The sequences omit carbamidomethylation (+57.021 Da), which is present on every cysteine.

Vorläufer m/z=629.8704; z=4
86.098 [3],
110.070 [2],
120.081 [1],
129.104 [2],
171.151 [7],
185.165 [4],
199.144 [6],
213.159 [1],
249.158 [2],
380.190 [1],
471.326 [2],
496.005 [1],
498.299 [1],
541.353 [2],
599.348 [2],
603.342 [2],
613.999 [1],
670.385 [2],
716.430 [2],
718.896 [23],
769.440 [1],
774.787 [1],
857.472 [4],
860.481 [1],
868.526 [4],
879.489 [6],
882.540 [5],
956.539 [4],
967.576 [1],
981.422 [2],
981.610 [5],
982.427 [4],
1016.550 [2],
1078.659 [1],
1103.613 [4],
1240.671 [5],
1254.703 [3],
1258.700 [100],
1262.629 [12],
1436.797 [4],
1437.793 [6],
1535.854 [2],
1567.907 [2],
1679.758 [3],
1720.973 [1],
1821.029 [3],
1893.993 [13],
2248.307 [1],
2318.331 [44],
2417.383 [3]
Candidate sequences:
1. VVAGQKLTAIVPVHFVGEEAPVKK | almost certain
Elemental formula: C117H194N30O31
Precursor error: -0.1 ppm
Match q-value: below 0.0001
Observed mass: 2515.452 Da
Stretches of unproven order: A3-K6, G17-A20, P21-K24
Labelled peaks:
86.098 [3] imm L/I,
110.070 [2] imm H,
120.081 [1] imm F,
129.104 [2] y1-18,
171.151 [7] a2,
185.165 [4] int. IV-28,
199.144 [6] b2,
213.159 [1] int. IV,
249.158 [2] unknown,
380.190 [1] unknown,
471.326 [2] y4,
496.005 [1] unknown,
498.299 [1] unknown,
541.353 [2] unknown,
599.348 [2] unknown,
603.342 [2] unknown,
613.999 [1] unknown,
670.385 [2] y12^2,
716.430 [2] unknown,
718.896 [23] y13^2,
769.440 [1] unknown,
774.787 [1] unknown,
857.472 [4] y8,
860.481 [1] y16^2,
868.526 [4] b9,
879.489 [6] unknown,
882.540 [5] unknown,
956.539 [4] y9,
967.576 [1] y18^2,
981.422 [2] unknown,
981.610 [5] b10,
982.427 [4] unknown,
1016.550 [2] unknown,
1078.659 [1] unknown,
1103.613 [4] y10,
1240.671 [5] y11,
1254.703 [3] unknown,
1258.700 [100] unknown,
1262.629 [12] unknown,
1436.797 [4] y13,
1437.793 [6] y13 M+1,
1535.854 [2] y14,
1567.907 [2] unknown,
1679.758 [3] unknown,
1720.973 [1] unknown,
1821.029 [3] y17,
1893.993 [13] unknown,
2248.307 [1] unknown,
2318.331 [44] y22,
2417.383 [3] y23

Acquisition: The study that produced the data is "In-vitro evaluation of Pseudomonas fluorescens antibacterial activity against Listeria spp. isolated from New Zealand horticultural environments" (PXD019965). Species sampled: Pseudomonas fluorescens. Cultures grown 24 h in BHI broth, pelleted; whole-cell lysates urea-denatured, cysteines alkylated with iodoacetamide, trypsin digested; nanoLC-MS/MS on TripleTOF 6600 with information-dependent acquisition, ProteinPilot search against UniProt P. fluorescens. Sample details: material: cells; medium: BHI broth; time: 24 h growth; extract: whole-cell lysate, tryptic digest. The proteins had been digested by trypsin. Note that the instrument was TripleTOF 6600.